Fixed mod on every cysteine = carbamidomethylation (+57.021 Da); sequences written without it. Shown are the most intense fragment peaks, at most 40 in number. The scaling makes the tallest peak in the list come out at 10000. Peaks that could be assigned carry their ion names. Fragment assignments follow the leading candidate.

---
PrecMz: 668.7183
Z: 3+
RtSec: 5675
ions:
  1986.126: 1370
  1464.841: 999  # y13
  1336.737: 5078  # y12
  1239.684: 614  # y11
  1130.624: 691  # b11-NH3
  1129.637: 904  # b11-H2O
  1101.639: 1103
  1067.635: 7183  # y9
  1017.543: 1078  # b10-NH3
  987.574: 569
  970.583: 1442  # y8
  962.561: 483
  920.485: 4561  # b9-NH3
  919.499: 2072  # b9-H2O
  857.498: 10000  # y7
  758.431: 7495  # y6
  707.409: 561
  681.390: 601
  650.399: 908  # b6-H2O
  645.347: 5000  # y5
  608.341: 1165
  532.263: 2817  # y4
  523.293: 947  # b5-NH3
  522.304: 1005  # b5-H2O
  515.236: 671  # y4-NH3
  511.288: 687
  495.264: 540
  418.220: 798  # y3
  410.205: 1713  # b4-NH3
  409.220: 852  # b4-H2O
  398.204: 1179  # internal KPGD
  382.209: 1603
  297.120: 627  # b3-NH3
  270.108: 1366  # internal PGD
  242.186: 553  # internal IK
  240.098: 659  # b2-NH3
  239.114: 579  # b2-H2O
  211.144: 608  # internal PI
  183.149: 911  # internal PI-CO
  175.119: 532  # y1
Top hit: QQGIIKPGDPIVLLNGWR
Probability correct: 99%
PTMs: none
Calculated monoisotopic mass: 2003.1316 Da
Explained intensity: 88%
Cleavages seen: 11 of 17
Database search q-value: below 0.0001
Order not shown by the fragments: Q1-I5, G8-D9, G16-W17

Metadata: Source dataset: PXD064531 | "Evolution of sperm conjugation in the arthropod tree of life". Spermatostyles microdissected from seminal vesicles, sperm removed, solubilised in Laemmli buffer, separated by SDS-PAGE into 4 slices, in-gel trypsin digestion; nanoLC C18 90 min gradient on Orbitrap Fusion Lumos, data-dependent top-20 CID MS/MS. Sample conditions: organism: Cuerna striata; material: spermatostyles (pooled from several males); extract: SDS-PAGE gel slice, in-gel tryptic digest; fraction: gel slice 2. Digest: trypsin. MS instrument: Orbitrap Fusion Lumos.